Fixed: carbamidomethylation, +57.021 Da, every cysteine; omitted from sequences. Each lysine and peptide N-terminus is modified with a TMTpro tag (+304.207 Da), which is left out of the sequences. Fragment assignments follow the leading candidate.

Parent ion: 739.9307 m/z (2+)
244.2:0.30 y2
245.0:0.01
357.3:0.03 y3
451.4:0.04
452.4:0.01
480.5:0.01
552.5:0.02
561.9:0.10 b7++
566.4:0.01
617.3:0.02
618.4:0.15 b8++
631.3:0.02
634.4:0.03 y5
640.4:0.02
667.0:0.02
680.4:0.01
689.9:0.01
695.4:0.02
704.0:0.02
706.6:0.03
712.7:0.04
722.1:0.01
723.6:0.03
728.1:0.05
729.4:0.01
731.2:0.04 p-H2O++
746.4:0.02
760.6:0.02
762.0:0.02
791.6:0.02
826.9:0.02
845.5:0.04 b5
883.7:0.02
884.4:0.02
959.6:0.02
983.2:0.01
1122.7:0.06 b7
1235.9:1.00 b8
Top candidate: TNLIVNYLPQ (confidence 99%)
Chemical formula: C62[13C]7H112N14[15N]2O19
Monoisotopic mass: 1477.8465 Da
Precursor mass error: +0.2 ppm
Bond coverage: 3 of 9
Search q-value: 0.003
Observed mass: 1477.847 Da
Termini: one end was not made by the enzyme

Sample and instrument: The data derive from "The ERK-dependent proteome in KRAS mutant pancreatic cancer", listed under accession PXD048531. Material from Homo sapiens was analysed. The study maps ERK-dependent protein and phosphosite changes in KRAS mutant pancreatic cancer cell lines treated with the selective ERK1/2 inhibitor SCH772984 or DMSO for 1 and 24 h. Each cell line forms one TMTpro 16-plex set (quadruplicates per condition and time), fractionated by high-pH reversed phase and analysed for global proteome and Fe-NTA/TiO2-enriched phosphoproteome. Recorded for this sample: material: cultured cells; health: pancreatic ductal adenocarcinoma (KRAS mutant); extract: total peptides (global proteome); multiplexed conditions: SCH772984 1 uM vs vehicle (DMSO), 1 h and 24 h; fraction: 16. Protein digestion was performed with trypsin. For these measurements the instrument was Orbitrap Fusion Lumos and fragmentation was done by CID. MS2 resolution: low (0.5 m/z tolerance).